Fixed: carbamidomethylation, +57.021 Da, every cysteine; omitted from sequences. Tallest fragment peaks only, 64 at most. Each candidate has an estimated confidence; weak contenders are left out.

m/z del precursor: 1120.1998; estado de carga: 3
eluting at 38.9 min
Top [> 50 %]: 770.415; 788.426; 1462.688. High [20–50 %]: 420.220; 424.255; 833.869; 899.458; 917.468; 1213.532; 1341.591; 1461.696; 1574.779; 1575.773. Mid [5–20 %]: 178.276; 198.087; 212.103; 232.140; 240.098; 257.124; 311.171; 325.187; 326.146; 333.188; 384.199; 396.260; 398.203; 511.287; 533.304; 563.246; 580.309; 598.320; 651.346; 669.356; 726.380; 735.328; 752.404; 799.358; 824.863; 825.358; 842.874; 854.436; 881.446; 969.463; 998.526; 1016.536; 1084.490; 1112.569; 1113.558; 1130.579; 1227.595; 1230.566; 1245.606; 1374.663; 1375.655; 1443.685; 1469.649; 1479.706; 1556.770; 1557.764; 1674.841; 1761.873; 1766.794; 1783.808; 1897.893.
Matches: no confident match
Precursor neutral mass: 3357.578 Da

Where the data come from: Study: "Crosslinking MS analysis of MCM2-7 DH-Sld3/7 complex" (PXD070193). Origin (species): Saccharomyces cerevisiae. Recorded for this sample: run type: fraction series; material: purified MCM2-7 double hexamer-Sld3/Sld7 protein complex; treatment: BS3 crosslinking; dose: 5 mM BS3; extract: tryptic peptides, size exclusion enriched crosslinked peptides; fraction: SEC fraction 6. Digestion protease: trypsin. What were the spectra measured on? Orbitrap Fusion Lumos.